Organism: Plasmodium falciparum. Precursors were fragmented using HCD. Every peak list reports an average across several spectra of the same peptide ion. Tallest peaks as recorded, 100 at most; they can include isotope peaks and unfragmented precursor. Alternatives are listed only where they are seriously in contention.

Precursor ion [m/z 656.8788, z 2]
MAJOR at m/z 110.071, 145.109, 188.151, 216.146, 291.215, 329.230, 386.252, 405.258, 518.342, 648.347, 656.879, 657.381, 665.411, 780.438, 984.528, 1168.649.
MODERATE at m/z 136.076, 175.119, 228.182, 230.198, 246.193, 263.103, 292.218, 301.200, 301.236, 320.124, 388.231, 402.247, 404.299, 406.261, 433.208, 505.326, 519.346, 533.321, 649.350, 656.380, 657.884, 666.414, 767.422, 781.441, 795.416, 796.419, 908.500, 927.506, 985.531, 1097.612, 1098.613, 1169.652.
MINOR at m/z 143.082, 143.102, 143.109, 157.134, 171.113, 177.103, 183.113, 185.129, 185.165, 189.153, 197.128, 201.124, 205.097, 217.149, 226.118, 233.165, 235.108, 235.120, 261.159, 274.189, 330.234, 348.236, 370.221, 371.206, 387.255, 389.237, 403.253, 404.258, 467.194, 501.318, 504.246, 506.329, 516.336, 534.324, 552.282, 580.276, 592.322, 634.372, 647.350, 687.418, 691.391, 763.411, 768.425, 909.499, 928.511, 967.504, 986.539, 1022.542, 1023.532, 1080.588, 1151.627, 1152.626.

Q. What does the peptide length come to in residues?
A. 9 residues long.

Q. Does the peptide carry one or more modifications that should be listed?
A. Yes. Modification entry: an iTRAQ 4-plex tag on the N-terminus and an iTRAQ 4-plex tag on K9.

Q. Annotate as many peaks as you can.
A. 291.215 y1, 405.258 y2, 518.342 y3, 665.411 y4, 780.438 y5, 927.506 y6, 984.528 y7, 1097.612 y8, 216.146 b1, 329.230 b2, 386.252 b3, 533.321 b4, 648.347 b5, 795.416 b6, 908.500 b7, 1022.542 b8, 274.189 y1-17, 388.231 y2-17, 501.318 y3-17, 763.411 y5-17, 967.504 y7-17, 1080.588 y8-17, 188.151 a1, 301.236 a2, 505.326 a4, 767.422 a6, 656.879 precursor^2, 171.113 int LG, 177.103 int GF-28, 205.097 int GF, 233.165 int FL-28, 235.108 int FD-28, 261.159 int FL, 263.103 int FD, 320.124 int GFD, 433.208 int LGFD, 467.194 int GFDF, 145.109 cleaved tag, 189.153 a1 iso1, 217.149 b1 iso1, 292.218 y1 iso1, 330.234 b2 iso1, 387.255 b3 iso1, 389.237 y2-17 iso1, 406.261 y2 iso1, 506.329 a4 iso1, 519.346 y3 iso1, 534.324 b4 iso1, 649.350 b5 iso1, 657.381 precursor^2 iso1, 657.884 precursor^2 iso2, 666.414 y4 iso1, 768.425 a6 iso1, 781.441 y5 iso1, 796.419 b6 iso1, 909.499 b7 iso1, 928.511 y6 iso1, 985.531 y7 iso1, 986.539 y7 iso2, 1023.532 b8 iso1, 1098.613 y8 iso1

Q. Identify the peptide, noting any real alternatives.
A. (+144.10)-ALGFDFLNK(+144.10)
Match confidence: almost certain, 99%

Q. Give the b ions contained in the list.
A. b1, b2, b3, b4, b5, b6, b7 and b8.

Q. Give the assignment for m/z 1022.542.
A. It is b8 at m/z 1022.542: the first 8 residues (ALGFDFLN), charge 1+.

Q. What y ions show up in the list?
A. y1, y2, y3, y4, y5, y6, y7 and y8.